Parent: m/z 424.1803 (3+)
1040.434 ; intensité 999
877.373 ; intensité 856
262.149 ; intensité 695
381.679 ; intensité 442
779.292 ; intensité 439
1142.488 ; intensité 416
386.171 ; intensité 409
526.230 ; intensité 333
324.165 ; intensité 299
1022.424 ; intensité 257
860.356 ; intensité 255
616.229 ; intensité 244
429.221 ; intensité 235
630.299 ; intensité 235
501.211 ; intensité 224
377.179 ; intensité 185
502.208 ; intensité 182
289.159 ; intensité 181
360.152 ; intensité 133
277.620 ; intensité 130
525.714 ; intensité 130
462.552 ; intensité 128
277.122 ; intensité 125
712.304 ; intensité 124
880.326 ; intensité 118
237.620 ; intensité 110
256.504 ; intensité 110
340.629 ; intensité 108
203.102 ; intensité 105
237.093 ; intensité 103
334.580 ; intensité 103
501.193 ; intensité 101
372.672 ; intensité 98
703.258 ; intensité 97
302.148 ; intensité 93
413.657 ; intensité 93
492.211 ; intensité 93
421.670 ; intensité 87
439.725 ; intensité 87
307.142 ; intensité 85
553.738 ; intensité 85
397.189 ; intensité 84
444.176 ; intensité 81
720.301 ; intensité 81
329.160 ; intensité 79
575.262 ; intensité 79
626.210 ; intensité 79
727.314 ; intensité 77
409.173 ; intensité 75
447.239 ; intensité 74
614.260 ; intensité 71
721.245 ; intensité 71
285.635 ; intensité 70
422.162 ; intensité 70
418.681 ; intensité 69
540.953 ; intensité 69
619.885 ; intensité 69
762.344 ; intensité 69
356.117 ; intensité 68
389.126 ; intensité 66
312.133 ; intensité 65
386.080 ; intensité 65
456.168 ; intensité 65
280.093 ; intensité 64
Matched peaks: y2 (262.149), y3 (377.179), y5++ (324.165), y6 (762.344), y6++ (381.679), y7 (877.373), y8 (1040.434), y3-NH3 (360.152), y5-NH3 (630.299), y6-H2O++ (372.672), y7-NH3 (860.356), y8-H2O (1022.424), b6-NH3 (721.245), a2 (203.102)
Sequence: ETYDDNRDSR (confidence 99%)
Molecular formula: C49H75N17O23 | Error: -2.4 ppm | Explained intensity: 43% | Bond coverage: 6 of 9 | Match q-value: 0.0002 | Source protein: TonB-dependent outer membrane receptor (CCNA_01034, A0A0H3C8G9) | Position in protein: 663-672 | Precursor neutral mass: 1269.519 Da

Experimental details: The sample analysed here came from Caulobacter vibrioides NA1000. The sample: strain: NA1000; material: whole cells. Digestion enzyme: trypsin. Which instrument? timsTOF Pro.